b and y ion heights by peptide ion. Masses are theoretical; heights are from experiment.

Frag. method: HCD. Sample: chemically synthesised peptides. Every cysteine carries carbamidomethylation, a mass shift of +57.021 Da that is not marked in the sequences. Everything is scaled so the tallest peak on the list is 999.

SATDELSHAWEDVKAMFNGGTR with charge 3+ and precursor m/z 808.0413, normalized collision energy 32
159.076 / 200 b2
175.119 / 170 y1
260.124 / 60 b3
491.250 / 230 y9^2
540.785 / 150 y10^2
598.298 / 60 y11^2
651.321 / 270 y6
782.361 / 400 y7
791.378 / 150 y14^2
820.881 / 90 b15^2
853.398 / 999 y8
859.907 / 250 y15^2
903.423 / 380 y16^2
912.406 / 150 b9
959.965 / 190 y17^2
981.493 / 270 y9
1024.486 / 130 y18^2
1082.000 / 210 y19^2
1098.485 / 60 b10
1132.524 / 160 y20^2
1195.589 / 130 y11
1227.528 / 90 b11
1324.631 / 100 y12
1342.555 / 300 b12
1441.623 / 150 b13
1510.711 / 90 y13

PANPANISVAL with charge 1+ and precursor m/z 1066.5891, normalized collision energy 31
169.097 / 50 b2
283.140 / 999 b3
380.193 / 130 b4
451.230 / 440 b5
565.273 / 539 b6
678.357 / 619 b7
765.389 / 150 b8
784.456 / 130 y8
864.457 / 50 b9
935.495 / 80 b10

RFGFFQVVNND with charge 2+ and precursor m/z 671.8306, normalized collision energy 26
134.045 / 20 y1
248.088 / 260 y2
304.177 / 20 b2
328.171 / 50 b5^2
361.198 / 10 b3
362.131 / 280 y3
392.200 / 120 b6^2
441.735 / 220 b7^2
461.199 / 110 y4
491.269 / 60 b8^2
508.267 / 100 b4
548.290 / 30 b9^2
560.267 / 40 y5
605.312 / 60 b10^2
655.335 / 160 b5
688.326 / 10 y6
783.394 / 509 b6
882.462 / 829 b7
981.531 / 999 b8
1095.573 / 350 b9

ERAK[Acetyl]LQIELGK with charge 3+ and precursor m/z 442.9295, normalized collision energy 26
147.113 / 70 y1
204.134 / 290 y2
264.150 / 320 b4^2
280.176 / 60 y5^2
286.151 / 30 b2
317.218 / 360 y3
320.692 / 130 b5^2
344.205 / 20 y6^2
357.188 / 30 b3
384.722 / 130 b6^2
400.747 / 20 y7^2
441.264 / 40 b7^2
446.261 / 470 y4
527.294 / 999 b4
559.345 / 769 y5
640.378 / 480 b5
687.404 / 300 y6
768.436 / 310 b6
800.488 / 70 y7
881.520 / 30 b7
1010.563 / 20 b8

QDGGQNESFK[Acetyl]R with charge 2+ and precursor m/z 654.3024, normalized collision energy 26
175.119 / 460 y1
244.093 / 300 b2
301.114 / 50 b3
345.224 / 330 y2
358.136 / 320 b4
475.738 / 60 y7^2
486.194 / 70 b5
492.293 / 430 y3
504.249 / 20 y8^2
532.760 / 70 y9^2
579.325 / 999 y4
590.273 / 30 y10^2
708.367 / 609 y5
822.410 / 949 y6
950.469 / 110 y7
1007.490 / 170 y8
1064.512 / 599 y9
1179.539 / 180 y10

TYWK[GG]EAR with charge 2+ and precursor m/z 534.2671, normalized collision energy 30
175.119 / 70 y1
246.156 / 110 y2
265.118 / 160 b2
375.199 / 160 y3
402.212 / 390 y5^2
451.198 / 20 b3
483.743 / 130 y6^2
617.337 / 390 y4
803.416 / 999 y5
822.378 / 10 b5
966.479 / 50 y6

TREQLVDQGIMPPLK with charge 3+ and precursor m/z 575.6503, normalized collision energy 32
147.113 / 100 y1
227.655 / 20 y4^2
258.132 / 20 b4^2
258.156 / 10 b2
260.197 / 30 y2
293.175 / 20 y5^2
314.674 / 60 b5^2
357.250 / 130 y3
364.208 / 30 b6^2
387.199 / 30 b3
421.722 / 20 b7^2
442.257 / 10 y8^2
454.302 / 999 y4
514.262 / 100 b9^2
515.257 / 300 b4
585.343 / 390 y5
628.341 / 649 b5
698.427 / 80 y6
727.410 / 310 b6
755.448 / 400 y7
842.437 / 250 b7
883.507 / 70 y8
970.495 / 40 b8
998.534 / 160 y9
1027.517 / 200 b9
1097.602 / 10 y10
1140.601 / 30 b10
1271.641 / 20 b11

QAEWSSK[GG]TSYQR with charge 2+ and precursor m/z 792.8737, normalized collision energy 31
175.119 / 170 y1
200.103 / 260 b2
303.178 / 90 y2
329.146 / 270 b3
466.241 / 100 y3
535.765 / 50 y8^2
553.273 / 340 y4
628.805 / 170 y9^2
654.321 / 490 y5
693.326 / 90 y10^2
896.458 / 270 y6
983.490 / 599 y7
1070.522 / 999 y8
1256.602 / 460 y9
1385.644 / 260 y10

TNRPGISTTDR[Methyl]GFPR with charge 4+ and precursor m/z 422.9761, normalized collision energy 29
175.119 / 30 y1
216.098 / 10 b2
216.131 / 10 y5^3
263.640 / 30 b5^2
272.172 / 10 y2
323.693 / 260 y5^2
372.199 / 80 b3
381.206 / 160 y6^2
414.222 / 40 b8^2
431.730 / 280 y7^2
439.902 / 10 y12^3
464.746 / 10 b9^2
473.244 / 40 b13^3
476.262 / 50 y4
482.254 / 300 y8^2
491.936 / 230 y13^3
525.770 / 999 y9^2
526.273 / 779 b5
529.950 / 869 y14^3
582.312 / 50 y10^2
610.823 / 70 y11^2
639.357 / 90 b6
646.378 / 30 y5
659.349 / 150 y12^2